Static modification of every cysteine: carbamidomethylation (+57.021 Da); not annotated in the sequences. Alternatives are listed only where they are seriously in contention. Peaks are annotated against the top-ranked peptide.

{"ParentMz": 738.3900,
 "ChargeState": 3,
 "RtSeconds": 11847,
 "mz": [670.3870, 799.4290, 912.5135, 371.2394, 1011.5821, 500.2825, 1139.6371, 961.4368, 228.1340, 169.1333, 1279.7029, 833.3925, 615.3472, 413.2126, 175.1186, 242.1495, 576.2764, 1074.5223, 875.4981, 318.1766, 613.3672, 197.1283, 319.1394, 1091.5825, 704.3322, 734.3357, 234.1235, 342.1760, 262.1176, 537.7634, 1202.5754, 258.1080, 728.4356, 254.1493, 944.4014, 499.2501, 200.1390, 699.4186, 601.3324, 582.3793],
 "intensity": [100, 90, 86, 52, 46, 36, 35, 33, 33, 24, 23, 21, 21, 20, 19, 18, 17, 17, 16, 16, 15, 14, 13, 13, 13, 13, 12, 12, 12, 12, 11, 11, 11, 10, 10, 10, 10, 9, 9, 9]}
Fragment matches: 175.1186 = y1; 371.2394 = y3; 500.2825 = y4; 613.3672 = y5; 670.3870 = y6; 799.4290 = y7; 912.5135 = y8; 1011.5821 = y9; 1139.6371 = y10; 228.1340 = b2; 342.1760 = b3; 413.2126 = b4; 576.2764 = b5; 704.3322 = b7; 961.4368 = b9; 1074.5223 = b10; 1202.5754 = b11; 944.4014 = b9-NH3; 200.1390 = a2; 169.1333 = PV-CO internal; 197.1283 = PV internal; 242.1495 = QI internal; 258.1080 = EQ internal; 499.2501 = EQIQ internal
Peptide: VQNAYGAEQIQVLEGLEPVR, firm, 99%
Modifications: none; Chemical formula: C97H157N27O32; Calculated mass: 2212.1488 Da; Mass error: -0.3 ppm; Explained intensity: 77%; Backbone bonds with an ion: 15 of 19; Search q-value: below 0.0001; Residues the ladder does not order: V1-Q2, G6-A7, E8-Q9, P18-V19

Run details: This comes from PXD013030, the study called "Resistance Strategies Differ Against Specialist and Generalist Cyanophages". Recorded for this sample: organism: Synechococcus; treatment: uninfected. Protein digestion was performed with trypsin. Spectra were recorded on Q Exactive using HCD fragmentation.